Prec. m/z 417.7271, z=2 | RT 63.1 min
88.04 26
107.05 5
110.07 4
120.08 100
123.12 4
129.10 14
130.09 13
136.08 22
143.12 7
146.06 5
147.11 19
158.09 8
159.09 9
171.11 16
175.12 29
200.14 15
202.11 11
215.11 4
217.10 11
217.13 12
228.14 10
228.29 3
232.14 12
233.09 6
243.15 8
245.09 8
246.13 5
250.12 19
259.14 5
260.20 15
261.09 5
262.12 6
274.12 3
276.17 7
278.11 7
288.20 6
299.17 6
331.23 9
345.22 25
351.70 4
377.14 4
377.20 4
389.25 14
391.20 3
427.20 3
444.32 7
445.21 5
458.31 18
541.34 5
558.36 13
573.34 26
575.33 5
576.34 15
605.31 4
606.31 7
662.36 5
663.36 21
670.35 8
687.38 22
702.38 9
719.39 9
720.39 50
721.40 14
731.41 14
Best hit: FNDLLGR
Conf.: 0.50
Close rivals: FNDILGR (prob. 0.50)
Mass alone cannot separate the I and L versions.
Labelled peaks (best match): Imm-D 88.04, Imm-F 120.08, y1-NH3 158.09, y1 175.12, y2-NH3 215.11, y2 232.14, b2-NH3 245.09, b2 262.12, y3 345.22, b3 377.14, y4 458.31, y5 573.34, y6-NH3 670.35, y6 687.38

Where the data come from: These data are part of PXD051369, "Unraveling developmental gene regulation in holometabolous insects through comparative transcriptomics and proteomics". The specimen is from Bombyx mori. The protease used was trypsin. Instrument = Orbitrap Exploris 480; fragmentation = HCD.